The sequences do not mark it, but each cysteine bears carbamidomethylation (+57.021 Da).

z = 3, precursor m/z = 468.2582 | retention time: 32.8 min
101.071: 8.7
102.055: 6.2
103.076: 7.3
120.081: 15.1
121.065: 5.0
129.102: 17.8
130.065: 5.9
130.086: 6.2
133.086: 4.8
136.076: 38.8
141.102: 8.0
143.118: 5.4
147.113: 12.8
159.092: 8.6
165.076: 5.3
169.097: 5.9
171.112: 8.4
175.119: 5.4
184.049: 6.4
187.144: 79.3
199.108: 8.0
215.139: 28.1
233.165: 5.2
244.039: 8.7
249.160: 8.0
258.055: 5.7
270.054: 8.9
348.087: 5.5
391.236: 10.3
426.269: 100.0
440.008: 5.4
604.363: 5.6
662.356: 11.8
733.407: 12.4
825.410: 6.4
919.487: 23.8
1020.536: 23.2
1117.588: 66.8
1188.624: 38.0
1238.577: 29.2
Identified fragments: 102.055 Imm-E, 129.102 y1-18, 130.086 y1-17, 141.102 internal AP-28, 147.113 y1, 159.092 Imm-W, 169.097 internal AP, 171.112 internal PT-28, 187.144 a2, 199.108 internal PT, 215.139 b2, 604.363 y5, 733.407 y6, 919.487 y7, 1020.536 y8, 1117.588 y9, 1188.624 y10
Potential peptides:
  TLAPTWEELSKK (prob. 0.99)
Mass error: +1.7 ppm
Explained intensity: 53%
Backbone bonds with an ion: 7 of 11
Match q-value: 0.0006
Measured neutral mass: 1401.753 Da
Order not fixed by the main ion series: T1-L2, E8-K11

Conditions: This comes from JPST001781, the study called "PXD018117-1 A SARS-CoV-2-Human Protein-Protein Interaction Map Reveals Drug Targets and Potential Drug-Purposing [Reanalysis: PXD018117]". Affinity-purification mass spectrometry was used to map physical interactions between 26 SARS-CoV-2 proteins, used as baits, and human host proteins in cultured human cells, to find druggable host factors. Proteolytic enzyme: trypsin. Spectra from Q Exactive Plus.